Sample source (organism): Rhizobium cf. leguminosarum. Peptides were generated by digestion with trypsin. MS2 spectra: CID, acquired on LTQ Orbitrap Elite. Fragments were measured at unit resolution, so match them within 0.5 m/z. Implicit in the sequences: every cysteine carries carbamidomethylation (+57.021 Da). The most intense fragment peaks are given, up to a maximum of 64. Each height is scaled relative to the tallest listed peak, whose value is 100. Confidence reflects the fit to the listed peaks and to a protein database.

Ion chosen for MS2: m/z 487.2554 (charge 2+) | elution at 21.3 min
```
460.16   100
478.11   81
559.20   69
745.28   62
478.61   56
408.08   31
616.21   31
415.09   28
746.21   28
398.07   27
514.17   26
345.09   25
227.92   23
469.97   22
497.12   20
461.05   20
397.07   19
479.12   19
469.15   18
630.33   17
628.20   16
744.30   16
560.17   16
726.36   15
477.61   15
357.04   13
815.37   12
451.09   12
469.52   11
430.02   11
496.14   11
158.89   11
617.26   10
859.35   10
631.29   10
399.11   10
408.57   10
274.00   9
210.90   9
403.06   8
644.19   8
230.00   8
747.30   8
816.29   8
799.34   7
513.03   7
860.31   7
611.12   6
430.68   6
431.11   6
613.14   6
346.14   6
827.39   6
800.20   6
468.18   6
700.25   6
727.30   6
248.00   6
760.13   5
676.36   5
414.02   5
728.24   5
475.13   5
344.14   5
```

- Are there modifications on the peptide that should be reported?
  The answer is no.

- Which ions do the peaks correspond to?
  y(2) (274.00), y(3) (403.06), y(4) (460.16), y(5) (559.20), y(6) (630.33), y(7) (744.30), y(8) (815.37), y(8)++ (408.08), b(2) (158.89), b(3) (230.00), b(4) (344.14), b(5) (415.09), b(6) (514.17), b(8) (700.25), b(9) (799.34), b(5)-H2O (397.07), b(5)-NH3 (398.07), b(6)-H2O (496.14), b(6)-NH3 (497.12), prec-H2O++ (478.11), b(5)-NH3 M+1 (399.11), y(4) M+1 (461.05), y(5) M+1 (560.17), y(8) M+1 (816.29)

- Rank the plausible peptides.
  {"SAANAVGEVR": 0.99}